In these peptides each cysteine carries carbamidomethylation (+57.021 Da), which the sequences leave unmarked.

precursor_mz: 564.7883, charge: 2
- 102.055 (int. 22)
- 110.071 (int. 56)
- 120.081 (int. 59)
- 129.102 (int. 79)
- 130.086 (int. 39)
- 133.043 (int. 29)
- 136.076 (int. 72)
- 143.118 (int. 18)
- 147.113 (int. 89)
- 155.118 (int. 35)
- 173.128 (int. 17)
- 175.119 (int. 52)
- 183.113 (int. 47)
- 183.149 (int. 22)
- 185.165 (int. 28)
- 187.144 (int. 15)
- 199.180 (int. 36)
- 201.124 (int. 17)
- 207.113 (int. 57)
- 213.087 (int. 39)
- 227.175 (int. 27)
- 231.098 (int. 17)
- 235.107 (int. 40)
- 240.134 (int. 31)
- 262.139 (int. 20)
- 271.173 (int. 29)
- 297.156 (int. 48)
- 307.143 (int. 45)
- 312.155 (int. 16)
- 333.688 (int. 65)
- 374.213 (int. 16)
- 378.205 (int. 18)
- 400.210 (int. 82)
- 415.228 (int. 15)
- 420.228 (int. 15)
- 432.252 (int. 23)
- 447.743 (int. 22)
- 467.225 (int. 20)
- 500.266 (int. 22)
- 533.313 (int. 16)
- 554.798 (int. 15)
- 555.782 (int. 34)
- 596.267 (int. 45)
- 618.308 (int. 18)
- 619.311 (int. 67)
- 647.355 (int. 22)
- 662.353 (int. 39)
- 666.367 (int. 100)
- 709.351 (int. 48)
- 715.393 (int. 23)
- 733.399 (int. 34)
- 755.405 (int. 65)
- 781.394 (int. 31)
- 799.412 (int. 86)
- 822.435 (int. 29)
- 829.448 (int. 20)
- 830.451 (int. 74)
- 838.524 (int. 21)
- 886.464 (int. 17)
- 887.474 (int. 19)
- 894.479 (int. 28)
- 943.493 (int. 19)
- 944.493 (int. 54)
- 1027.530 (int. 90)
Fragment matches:
175.119: y_1+ +R
432.252: y_4+ +LSG
666.367: y_6+ +PH
333.688: y_6++
781.394: y_7+ +D
894.479: y_8+ +L
447.743: y_8++
235.107: b_2+ +AY
415.228: y_4-NH3+
207.113: a_2+
555.782: prec-H2O++
110.071: imm. H
136.076: imm. Y
Candidates: {"AYLDPHLSGR": 0.90}
Modified residues: none | Chemical formula: C50H77N15O15 | Calculated monoisotopic mass: 1127.5724 Da | Matched intensity: 25% | Order not fixed by the main ion series: A1-Y2, P5-H6, L7-G9

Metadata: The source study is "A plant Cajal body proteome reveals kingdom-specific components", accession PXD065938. This one is from Nicotiana benthamiana. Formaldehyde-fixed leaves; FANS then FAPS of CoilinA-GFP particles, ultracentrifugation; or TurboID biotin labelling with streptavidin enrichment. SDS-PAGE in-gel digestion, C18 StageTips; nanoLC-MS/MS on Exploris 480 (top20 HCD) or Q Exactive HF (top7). Conditions of this sample: material: leaf nuclear fractions and isolated Cajal bodies; extract: fluorescence-activated sorted nuclei and particles, crosslink reversed; method: label-free, Orbitrap Exploris 480, top20 HCD; pooled peak list. Enzyme: trypsin. The software merged each recognised isotope cluster into one peak at charge 1.